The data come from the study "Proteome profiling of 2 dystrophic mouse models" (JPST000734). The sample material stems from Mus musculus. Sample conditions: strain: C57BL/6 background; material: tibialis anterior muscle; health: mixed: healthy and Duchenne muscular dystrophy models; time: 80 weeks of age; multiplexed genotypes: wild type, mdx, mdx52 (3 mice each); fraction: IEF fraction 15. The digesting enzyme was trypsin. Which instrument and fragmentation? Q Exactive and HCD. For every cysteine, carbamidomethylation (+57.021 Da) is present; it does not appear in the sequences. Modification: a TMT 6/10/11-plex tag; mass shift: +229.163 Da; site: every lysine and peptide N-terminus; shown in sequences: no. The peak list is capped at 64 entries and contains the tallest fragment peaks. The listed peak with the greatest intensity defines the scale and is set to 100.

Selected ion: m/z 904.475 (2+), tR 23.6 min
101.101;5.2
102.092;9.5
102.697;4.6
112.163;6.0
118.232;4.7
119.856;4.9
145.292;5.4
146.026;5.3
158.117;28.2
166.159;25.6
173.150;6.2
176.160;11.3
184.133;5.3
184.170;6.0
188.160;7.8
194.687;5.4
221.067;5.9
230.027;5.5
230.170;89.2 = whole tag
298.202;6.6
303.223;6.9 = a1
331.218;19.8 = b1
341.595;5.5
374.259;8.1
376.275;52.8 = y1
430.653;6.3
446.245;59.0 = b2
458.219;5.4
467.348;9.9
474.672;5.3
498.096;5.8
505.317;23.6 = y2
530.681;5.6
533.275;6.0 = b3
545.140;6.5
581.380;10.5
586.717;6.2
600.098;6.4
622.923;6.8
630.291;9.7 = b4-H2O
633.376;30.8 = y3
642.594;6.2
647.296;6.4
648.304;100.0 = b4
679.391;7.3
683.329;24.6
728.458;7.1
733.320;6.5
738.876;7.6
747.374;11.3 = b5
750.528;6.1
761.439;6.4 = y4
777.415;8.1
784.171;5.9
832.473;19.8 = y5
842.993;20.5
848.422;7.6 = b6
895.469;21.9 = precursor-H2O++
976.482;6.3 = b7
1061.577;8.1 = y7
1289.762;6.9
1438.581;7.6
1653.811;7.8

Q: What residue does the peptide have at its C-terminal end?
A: K (lysine).

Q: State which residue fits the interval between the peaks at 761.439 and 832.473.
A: A gap of 71.034 fits alanine (A), residue mass 71.037.

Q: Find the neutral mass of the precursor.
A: The calculation (m/z − 1.00728) × 2 returns 1806.935 Da.

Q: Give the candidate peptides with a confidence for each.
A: TDSDVTQAQQEK, probability 99%

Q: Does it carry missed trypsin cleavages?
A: Zero.

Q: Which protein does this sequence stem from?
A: Protein angel homolog 2 (Angel2, Q8K1C0), residues 420 to 431.